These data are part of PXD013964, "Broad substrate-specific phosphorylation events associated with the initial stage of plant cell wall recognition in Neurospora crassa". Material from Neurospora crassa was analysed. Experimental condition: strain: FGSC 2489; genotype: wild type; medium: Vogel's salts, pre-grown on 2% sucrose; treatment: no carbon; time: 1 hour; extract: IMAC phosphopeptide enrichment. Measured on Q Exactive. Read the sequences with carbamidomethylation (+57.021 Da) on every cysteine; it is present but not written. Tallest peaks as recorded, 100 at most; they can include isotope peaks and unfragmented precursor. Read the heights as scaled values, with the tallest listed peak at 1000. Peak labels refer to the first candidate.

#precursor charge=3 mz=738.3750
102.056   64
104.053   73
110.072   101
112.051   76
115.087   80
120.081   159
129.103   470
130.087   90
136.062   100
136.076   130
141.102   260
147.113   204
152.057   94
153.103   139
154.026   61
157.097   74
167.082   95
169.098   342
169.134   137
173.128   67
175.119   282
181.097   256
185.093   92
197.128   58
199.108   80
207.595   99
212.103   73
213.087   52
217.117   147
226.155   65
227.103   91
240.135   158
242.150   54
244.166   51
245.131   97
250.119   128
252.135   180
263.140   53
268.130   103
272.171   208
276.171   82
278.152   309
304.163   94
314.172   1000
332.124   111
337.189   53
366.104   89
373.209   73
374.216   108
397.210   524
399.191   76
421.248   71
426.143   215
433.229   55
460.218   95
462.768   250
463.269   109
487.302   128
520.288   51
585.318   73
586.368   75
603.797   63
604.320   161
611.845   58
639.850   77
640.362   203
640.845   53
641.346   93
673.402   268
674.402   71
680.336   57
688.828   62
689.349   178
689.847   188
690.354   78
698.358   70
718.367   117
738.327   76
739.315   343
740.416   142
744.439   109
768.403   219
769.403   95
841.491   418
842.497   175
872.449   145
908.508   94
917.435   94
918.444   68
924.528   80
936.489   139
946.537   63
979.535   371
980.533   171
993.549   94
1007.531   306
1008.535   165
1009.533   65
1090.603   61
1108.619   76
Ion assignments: 841.49 y8+; 979.54 a11+; 1007.53 b11+; 175.12 y1+; 673.40 y6+; 462.77 y9-H3PO4++; 768.40 b8+; 842.50 y8+ M+1; 980.53 a11+ M+1; 1008.54 b11+ M+1; 240.14 internal APA; 740.42 a8+; 936.49 b10+; 487.30 y4+; 744.44 y7+; 463.27 y9-H3PO4++ M+1; 374.22 y3+; 769.40 b8+ M+1; 908.51 a10+; 366.10 internal PST(+79.97); 924.53 y9-H3PO4+; 1108.62 y11-H3PO4+; 586.37 y5+; 212.10 internal GPG; 674.40 y6+ M+1; 421.25 y8++; 1009.53 b11+ M+2; 102.06 Imm-E; 603.80 y11++; 680.34 b7-NH3+; 433.23 b9++; 337.19 internal PAAP
Rank 1: LREGPGSAPAAPST(+79.97)PASVIAQR - probable, 90%; LREGPGSAPAAPS(+79.97)TPASVIAQR - unlikely, 5%
Modifications: phosphorylation on T14 | Chemical formula: C91H154N29O33P | Calculated mass: 2212.1001 Da | Error: +1.4 ppm | Bond coverage: 11 of 21 | Measured neutral mass: 2212.103 Da